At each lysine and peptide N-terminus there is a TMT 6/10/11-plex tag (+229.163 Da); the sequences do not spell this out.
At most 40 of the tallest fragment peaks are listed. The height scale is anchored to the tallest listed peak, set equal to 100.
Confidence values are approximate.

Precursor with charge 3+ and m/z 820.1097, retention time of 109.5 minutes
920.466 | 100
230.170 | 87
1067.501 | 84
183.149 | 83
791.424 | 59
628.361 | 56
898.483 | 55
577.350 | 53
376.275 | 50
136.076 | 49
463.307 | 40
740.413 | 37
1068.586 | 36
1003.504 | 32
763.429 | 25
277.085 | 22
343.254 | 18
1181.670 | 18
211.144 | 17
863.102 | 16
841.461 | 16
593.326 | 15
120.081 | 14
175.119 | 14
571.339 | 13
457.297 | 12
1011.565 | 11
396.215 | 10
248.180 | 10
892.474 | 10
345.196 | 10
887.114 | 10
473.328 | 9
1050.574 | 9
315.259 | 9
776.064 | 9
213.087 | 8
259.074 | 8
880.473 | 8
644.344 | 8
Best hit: LNNGYEM[Oxidation]PILGLGTYNSK, very strong
Elemental formula: C104[13C]8H178N24[15N]2O33S | Calculated monoisotopic mass: 2457.2979 Da | Bond coverage: 16 of 17 | Order taken from the database: P8-I9
Fragment ions:
920.466 | 100 = b6
230.170 | 87 = tag ion
1067.501 | 84 = b7
183.149 | 83 = internal PI-CO
791.424 | 59 = b5
628.361 | 56 = b4
898.483 | 55 = y6
577.350 | 53 = y3
376.275 | 50 = y1
136.076 | 49 = immonium Y
463.307 | 40 = y2
740.413 | 37 = y4
1068.586 | 36 = y8
1003.504 | 32 = b7-CH4SO
763.429 | 25 = a5
277.085 | 22 = internal EM[Oxidation]
343.254 | 18 = b1
1181.670 | 18 = y9
211.144 | 17 = internal PI
863.102 | 16 = ?
841.461 | 16 = y5
593.326 | 15 = ?
120.081 | 14 = ?
175.119 | 14 = ?
571.339 | 13 = b3
457.297 | 12 = b2
1011.565 | 11 = y7
396.215 | 10 = ?
248.180 | 10 = ?
892.474 | 10 = a6
345.196 | 10 = ?
887.114 | 10 = ?
473.328 | 9 = ?
1050.574 | 9 = y8-H2O
315.259 | 9 = a1
776.064 | 9 = ?
213.087 | 8 = ?
259.074 | 8 = internal EM[Oxidation]-H2O
880.473 | 8 = y6-H2O
644.344 | 8 = ?

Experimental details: The sample was prepared from Drosophila melanogaster. Recorded for this sample: run type: fraction series; strain: w1118; material: thorax (skeletal muscle), male; mixed conditions: age 1 week and 8 weeks; fraction: 7. The proteins had been digested by trypsin. Acquisition details: instrument Orbitrap Fusion, fragmentation HCD.